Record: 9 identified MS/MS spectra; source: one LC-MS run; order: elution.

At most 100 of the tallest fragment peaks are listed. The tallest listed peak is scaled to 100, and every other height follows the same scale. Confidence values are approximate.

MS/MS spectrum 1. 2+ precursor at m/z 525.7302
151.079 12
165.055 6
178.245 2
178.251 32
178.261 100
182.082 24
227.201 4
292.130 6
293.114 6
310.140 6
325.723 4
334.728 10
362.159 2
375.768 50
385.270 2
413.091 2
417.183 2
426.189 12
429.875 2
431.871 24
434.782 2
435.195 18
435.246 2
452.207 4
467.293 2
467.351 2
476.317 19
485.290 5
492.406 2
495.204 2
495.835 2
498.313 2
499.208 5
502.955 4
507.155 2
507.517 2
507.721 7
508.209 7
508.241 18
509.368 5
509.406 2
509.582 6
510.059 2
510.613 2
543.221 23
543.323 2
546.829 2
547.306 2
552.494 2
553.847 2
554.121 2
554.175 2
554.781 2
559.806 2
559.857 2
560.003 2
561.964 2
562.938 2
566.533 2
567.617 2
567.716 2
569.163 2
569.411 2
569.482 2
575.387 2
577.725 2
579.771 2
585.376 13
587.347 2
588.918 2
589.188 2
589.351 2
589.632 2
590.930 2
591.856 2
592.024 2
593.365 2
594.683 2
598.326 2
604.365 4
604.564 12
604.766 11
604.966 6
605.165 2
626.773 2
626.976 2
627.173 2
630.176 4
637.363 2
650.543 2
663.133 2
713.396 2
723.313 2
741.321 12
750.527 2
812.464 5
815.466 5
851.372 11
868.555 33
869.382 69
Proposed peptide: EHFEPTQY
Confidence in the match: 0.90
Also possible: none close
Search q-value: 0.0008
Peaks accounted for: b7 (869.382), y1 (182.082), b4 (543.221), b7²⁺ (435.195), y4 (508.241), b6 (741.321), b7-H2O²⁺ (426.189), b7-H2O (851.372), y2-H2O (292.130), y2 (310.140), y2-NH3 (293.114), y7-H2O²⁺ (452.207), b6-H2O²⁺ (362.159), b6-H2O (723.313)

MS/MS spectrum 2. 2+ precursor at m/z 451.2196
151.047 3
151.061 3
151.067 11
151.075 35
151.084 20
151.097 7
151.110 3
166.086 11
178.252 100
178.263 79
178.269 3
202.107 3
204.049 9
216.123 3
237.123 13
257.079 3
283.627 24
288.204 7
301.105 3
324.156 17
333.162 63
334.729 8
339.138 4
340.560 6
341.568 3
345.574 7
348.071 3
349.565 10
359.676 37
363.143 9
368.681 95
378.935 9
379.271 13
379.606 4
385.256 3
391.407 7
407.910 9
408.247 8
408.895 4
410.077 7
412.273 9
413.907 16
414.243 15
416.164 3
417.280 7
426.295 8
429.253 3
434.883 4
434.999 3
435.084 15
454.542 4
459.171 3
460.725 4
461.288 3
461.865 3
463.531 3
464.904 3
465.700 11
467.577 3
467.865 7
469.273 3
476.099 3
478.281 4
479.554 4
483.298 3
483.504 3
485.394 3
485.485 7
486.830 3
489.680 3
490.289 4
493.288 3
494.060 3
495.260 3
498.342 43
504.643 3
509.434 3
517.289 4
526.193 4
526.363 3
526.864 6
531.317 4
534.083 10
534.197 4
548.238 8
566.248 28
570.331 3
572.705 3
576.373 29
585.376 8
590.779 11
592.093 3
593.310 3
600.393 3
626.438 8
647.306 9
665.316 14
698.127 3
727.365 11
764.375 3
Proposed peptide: HSGFHVAF
Confidence in the match: 0.85
Also possible: none close
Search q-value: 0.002
Peaks accounted for: b7²⁺ (368.681), b6²⁺ (333.162), b7-H2O²⁺ (359.676), b5 (566.248), b5²⁺ (283.627), b6-H2O²⁺ (324.156), b6 (665.316), y2 (237.123), y1 (166.086), b6-H2O (647.306), b5-H2O (548.238), y7 (764.375)

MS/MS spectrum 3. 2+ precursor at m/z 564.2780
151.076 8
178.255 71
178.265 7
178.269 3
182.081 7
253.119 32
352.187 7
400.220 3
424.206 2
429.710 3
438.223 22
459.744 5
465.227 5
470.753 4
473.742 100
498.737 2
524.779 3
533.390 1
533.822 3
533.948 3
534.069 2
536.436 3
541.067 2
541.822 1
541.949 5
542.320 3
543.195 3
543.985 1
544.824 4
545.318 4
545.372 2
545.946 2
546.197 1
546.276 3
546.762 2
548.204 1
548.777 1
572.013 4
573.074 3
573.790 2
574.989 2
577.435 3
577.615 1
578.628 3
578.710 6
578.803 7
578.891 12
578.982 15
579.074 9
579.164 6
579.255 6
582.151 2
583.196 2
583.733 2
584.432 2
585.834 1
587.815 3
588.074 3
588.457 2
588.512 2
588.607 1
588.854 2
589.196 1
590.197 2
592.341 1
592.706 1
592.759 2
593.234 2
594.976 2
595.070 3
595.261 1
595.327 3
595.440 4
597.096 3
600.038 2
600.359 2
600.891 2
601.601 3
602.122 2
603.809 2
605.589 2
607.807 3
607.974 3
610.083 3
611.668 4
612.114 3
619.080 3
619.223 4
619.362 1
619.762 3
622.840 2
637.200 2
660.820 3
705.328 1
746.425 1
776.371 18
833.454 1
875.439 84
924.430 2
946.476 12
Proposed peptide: NHQDPLAVAY
Confidence in the match: 0.90
Also possible: none close
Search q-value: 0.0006
Peaks accounted for: b9²⁺ (473.742), b8 (875.439), y2 (253.119), b8²⁺ (438.223), b7 (776.371), b9 (946.476), y1 (182.081), y3 (352.187), b9-NH3²⁺ (465.227), b8-NH3²⁺ (429.710), b6 (705.328)

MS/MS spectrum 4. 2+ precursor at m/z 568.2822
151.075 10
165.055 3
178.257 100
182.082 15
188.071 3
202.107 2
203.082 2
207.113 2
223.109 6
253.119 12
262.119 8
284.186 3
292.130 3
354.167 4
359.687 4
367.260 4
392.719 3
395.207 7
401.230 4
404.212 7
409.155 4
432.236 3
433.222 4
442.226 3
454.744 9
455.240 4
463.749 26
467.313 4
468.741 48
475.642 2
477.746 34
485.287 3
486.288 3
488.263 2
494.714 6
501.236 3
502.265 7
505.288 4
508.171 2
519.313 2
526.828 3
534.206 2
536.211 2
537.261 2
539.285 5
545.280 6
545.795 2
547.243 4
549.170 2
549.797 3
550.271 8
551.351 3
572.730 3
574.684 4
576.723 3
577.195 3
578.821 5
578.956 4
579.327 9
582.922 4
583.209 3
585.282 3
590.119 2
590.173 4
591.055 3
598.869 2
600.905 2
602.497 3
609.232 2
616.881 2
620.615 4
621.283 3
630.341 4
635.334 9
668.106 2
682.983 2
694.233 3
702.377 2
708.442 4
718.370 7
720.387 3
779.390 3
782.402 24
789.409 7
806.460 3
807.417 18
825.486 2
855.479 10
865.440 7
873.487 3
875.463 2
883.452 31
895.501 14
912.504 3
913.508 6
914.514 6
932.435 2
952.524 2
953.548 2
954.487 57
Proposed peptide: FPRSFFTAY
Confidence in the match: 0.99
Also possible: none close
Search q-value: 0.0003
Peaks accounted for: b8 (954.487), b8-H2O²⁺ (468.741), b8²⁺ (477.746), b7 (883.452), b6 (782.402), y1 (182.082), y2 (253.119), b5 (635.334), b7-H2O (865.440), b7-H2O²⁺ (433.222), y3 (354.167), b3 (401.230), y4 (501.236), b7²⁺ (442.226), b4 (488.263)

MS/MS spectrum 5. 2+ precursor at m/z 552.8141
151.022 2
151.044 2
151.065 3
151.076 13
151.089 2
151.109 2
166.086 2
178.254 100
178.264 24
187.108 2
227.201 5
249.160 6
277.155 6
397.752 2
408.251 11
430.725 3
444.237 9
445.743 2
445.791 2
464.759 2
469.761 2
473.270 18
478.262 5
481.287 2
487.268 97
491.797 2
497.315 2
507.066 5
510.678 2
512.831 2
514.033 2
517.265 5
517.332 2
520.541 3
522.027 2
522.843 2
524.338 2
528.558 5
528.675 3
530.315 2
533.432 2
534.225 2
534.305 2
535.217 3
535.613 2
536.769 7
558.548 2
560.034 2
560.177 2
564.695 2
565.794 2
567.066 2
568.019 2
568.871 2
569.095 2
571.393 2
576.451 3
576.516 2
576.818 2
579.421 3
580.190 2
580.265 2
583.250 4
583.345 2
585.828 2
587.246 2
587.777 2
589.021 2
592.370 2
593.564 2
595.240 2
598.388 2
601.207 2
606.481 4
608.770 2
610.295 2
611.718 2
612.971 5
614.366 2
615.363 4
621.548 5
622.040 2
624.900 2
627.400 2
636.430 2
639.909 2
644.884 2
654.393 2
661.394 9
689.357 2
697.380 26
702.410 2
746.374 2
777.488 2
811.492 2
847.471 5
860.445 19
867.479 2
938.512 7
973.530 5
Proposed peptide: TRWPGVYLL
Confidence in the match: 0.99
Also possible: none close
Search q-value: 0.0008
Peaks accounted for: b8²⁺ (487.268), b6 (697.380), b7 (860.445), y3 (408.251), b3 (444.237), y6 (661.394), y7 (847.471), b8 (973.530), b8-H2O²⁺ (478.262), b7²⁺ (430.725)

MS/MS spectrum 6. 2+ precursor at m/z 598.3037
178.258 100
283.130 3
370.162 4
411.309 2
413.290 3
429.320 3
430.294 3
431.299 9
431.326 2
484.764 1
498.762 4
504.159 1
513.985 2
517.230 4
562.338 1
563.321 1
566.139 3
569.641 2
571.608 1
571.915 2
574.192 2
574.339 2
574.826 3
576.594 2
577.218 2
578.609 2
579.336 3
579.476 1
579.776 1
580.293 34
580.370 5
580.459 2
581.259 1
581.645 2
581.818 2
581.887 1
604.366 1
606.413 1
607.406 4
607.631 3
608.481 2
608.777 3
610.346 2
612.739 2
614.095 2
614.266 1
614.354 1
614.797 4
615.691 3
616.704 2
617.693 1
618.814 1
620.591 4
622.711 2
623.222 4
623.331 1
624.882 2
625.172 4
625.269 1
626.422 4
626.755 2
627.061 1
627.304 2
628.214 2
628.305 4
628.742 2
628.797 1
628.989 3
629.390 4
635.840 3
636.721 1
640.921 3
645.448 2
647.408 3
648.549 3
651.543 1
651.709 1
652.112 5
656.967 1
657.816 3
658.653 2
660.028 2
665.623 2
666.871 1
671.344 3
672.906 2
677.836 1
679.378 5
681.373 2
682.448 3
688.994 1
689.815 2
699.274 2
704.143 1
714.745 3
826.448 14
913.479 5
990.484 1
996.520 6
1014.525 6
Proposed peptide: DILHSLFSTY
Confidence in the match: 0.90
Also possible: none close
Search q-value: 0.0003
Peaks accounted for: b7 (826.448), b9-H2O (996.520), b9 (1014.525), b6 (679.378), b8 (913.479), y4 (517.230), b9-H2O²⁺ (498.762), y3 (370.162), y2 (283.130)

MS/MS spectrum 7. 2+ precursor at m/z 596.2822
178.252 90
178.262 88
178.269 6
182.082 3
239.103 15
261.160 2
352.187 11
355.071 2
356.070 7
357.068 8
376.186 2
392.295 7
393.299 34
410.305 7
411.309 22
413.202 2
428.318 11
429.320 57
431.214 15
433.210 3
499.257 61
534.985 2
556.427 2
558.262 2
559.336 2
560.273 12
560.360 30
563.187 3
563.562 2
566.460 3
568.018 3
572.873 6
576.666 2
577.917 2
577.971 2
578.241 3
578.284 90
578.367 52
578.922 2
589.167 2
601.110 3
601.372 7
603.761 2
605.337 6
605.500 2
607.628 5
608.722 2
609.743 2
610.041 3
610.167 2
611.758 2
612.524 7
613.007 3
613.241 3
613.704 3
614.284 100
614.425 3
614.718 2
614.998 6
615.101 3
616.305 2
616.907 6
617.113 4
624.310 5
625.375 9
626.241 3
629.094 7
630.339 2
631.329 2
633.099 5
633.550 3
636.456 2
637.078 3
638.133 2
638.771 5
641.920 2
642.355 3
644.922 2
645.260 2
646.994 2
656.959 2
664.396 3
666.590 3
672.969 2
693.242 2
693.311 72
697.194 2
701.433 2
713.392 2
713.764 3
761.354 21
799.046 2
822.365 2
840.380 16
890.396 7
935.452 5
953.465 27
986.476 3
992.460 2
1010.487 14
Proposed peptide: STIEFDFLGY
Confidence in the match: 0.99
Also possible: none close
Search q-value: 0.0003
Peaks accounted for: y5 (614.284), b5 (578.284), b6 (693.311), y4 (499.257), b8 (953.465), y6 (761.354), b7 (840.380), y2 (239.103), b4 (431.214), b9 (1010.487), b5-H2O (560.273), y3 (352.187), y7 (890.396), b8-H2O (935.452), internal DFLG (433.210), y1 (182.082), b7-H2O (822.365), internal DFL (376.186), internal FL (261.160), b4-H2O (413.202)

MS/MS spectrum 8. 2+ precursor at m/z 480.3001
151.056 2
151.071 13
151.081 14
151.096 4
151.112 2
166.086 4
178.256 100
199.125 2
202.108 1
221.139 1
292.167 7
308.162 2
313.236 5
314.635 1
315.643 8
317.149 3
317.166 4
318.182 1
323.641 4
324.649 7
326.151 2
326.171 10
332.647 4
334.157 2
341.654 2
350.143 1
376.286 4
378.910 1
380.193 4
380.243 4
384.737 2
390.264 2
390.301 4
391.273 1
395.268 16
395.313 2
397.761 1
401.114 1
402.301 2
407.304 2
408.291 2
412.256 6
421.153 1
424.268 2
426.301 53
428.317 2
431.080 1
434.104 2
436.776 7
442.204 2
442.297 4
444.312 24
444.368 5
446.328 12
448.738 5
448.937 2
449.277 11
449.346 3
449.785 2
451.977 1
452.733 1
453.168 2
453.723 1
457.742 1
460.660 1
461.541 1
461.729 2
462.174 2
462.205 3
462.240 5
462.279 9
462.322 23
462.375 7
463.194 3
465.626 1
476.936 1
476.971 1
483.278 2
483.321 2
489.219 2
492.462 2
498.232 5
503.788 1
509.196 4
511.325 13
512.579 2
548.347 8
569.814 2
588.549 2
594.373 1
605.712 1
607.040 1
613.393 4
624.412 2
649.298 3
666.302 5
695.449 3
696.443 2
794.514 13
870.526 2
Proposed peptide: AVIGAVLAVF
Confidence in the match: 0.90
Also possible: none close
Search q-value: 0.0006
Peaks accounted for: b6 (511.325), b9 (794.514), y4 (449.277), y5 (548.347), b5 (412.256), y1 (166.086), b8 (695.449), b7 (624.412), y3-H2O (318.182)

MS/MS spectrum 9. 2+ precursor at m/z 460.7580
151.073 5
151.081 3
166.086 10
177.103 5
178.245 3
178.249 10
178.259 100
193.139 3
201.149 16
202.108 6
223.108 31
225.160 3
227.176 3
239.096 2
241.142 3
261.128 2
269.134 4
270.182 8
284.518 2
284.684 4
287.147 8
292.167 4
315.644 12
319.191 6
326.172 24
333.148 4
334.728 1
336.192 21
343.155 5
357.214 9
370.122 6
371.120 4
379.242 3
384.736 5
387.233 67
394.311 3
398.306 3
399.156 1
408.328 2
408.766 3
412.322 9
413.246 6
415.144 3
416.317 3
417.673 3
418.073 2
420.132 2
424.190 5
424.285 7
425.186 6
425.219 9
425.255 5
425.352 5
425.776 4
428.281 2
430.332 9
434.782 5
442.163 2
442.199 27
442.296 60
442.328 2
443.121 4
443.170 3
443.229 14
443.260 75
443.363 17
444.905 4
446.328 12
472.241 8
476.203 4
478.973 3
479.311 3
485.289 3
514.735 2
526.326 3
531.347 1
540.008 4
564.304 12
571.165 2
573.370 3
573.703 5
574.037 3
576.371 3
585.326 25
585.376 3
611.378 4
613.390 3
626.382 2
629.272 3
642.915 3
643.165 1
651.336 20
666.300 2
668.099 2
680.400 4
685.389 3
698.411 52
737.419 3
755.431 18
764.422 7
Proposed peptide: GVISDLLGF
Confidence in the match: 0.99
Also possible: none close
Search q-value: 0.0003
Peaks accounted for: b7 (698.411), y2 (223.108), b6 (585.326), y3 (336.192), y6 (651.336), b8 (755.431), y5 (564.304), y1 (166.086), b4 (357.214), b3 (270.182), b5 (472.241), y7 (764.422), b7-H2O (680.400), b8-H2O (737.419)

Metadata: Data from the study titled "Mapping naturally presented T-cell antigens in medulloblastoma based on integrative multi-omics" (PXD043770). The sample was obtained from Homo sapiens. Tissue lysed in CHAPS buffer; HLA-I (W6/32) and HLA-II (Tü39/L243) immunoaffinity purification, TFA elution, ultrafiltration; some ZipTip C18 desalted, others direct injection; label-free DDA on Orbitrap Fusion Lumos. Conditions of this sample: material: brain tumor tissue; clinical group: medulloblastoma; extract: HLA class I immunoprecipitation (W6/32). No digest: the peptides were measured without adding a protease. Acquisition: CID on Orbitrap Fusion Lumos.